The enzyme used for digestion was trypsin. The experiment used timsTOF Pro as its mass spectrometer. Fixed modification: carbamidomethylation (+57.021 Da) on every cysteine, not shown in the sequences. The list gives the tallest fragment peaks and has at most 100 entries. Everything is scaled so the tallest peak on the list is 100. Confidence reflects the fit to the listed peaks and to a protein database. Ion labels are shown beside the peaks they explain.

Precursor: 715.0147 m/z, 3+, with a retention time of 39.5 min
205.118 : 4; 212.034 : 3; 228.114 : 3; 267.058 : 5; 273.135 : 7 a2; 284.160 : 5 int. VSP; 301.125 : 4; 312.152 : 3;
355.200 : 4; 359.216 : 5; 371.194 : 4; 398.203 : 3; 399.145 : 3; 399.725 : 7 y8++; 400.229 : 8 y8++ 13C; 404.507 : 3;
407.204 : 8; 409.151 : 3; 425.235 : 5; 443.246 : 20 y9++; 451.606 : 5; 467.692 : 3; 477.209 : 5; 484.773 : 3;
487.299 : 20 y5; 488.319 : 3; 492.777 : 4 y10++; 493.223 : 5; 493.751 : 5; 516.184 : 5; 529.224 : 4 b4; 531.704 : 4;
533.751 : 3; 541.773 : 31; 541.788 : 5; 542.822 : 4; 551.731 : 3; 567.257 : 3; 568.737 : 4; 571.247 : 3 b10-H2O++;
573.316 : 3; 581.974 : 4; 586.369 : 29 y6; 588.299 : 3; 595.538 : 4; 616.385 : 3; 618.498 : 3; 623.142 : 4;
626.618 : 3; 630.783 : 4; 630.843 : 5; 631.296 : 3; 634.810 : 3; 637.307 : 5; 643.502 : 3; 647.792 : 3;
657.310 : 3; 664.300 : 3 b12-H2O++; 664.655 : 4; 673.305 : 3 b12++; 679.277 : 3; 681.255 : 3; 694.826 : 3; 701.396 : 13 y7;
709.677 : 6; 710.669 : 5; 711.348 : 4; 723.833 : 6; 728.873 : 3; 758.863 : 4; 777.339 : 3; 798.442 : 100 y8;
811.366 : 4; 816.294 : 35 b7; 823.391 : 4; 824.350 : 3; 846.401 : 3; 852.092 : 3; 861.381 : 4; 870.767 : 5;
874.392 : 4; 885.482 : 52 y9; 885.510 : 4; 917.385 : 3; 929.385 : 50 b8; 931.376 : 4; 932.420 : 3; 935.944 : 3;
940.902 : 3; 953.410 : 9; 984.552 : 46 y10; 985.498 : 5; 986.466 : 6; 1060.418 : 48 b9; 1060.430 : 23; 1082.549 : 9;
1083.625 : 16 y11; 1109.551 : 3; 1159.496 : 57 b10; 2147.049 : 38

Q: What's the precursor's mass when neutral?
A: M = (m/z − 1.00728) × 3 = 2142.022 Da.

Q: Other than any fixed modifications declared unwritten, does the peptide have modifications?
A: No, none to report.

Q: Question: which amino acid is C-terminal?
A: Arginine, symbol R.

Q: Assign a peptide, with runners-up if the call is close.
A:
1. HYPMGDDLMVVSPDVGGVVR (prob. 99%)

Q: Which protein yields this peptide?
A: Ribose-phosphate pyrophosphokinase (prs, B8GZV1), residues 155 to 174.

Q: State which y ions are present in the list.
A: y5, y6, y7, y8, y9, y10 and y11.